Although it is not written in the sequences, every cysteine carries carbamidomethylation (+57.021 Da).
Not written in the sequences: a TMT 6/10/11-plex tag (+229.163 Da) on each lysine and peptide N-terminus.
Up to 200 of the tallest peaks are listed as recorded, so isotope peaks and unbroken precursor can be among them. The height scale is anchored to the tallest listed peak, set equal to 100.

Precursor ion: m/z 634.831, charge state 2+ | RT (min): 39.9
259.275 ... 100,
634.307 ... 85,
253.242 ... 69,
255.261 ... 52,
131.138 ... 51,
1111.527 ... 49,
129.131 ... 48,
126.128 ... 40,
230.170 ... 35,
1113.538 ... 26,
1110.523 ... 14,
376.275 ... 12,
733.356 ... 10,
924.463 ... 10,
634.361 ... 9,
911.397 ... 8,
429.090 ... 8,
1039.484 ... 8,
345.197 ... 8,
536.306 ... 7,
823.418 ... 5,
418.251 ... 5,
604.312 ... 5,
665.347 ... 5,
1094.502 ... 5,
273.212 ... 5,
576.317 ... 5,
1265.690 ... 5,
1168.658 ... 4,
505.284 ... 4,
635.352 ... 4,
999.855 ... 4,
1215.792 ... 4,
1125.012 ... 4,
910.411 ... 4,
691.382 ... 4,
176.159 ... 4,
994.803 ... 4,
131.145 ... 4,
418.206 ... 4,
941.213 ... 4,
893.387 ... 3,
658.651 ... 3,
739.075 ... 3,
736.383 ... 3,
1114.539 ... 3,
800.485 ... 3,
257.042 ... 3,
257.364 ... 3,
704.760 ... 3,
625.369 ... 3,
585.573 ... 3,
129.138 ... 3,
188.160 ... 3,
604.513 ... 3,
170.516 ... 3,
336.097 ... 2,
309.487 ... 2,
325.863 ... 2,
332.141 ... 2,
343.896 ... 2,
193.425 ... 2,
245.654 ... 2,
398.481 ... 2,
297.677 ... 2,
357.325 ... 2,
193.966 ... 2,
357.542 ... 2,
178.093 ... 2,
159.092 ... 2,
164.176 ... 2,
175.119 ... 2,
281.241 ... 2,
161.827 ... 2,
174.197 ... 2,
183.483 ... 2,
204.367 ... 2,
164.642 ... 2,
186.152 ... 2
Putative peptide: DTSAECK 0.90
Intensity explained: 32%; Bonds covered: 6 of 6; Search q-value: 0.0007; Protein: Uncharacterized protein (MGAL_10B030747, A0A8B6FSI9); Organism: Mytilus galloprovincialis; Stretches of unproven order: none
What each peak is: y1+ (376.275); y2+ (536.306); y3+ (665.347); y4+ (736.383); y5+ (823.418); y6+ (924.463); b1+ (345.197); b4+ (604.312); b5+ (733.356); b6+ (893.387); a2+ (418.251); a3+ (505.284); a4+ (576.317); tag ion (230.170); reporter ion (126.128); reporter ion (129.131); reporter ion (129.138); reporter ion (131.138); reporter ion (131.145)

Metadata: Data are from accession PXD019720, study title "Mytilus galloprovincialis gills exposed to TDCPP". The biological material was derived from Mytilus galloprovincialis. Proteolytic enzyme: trypsin. Spectra were acquired on LTQ Orbitrap Elite.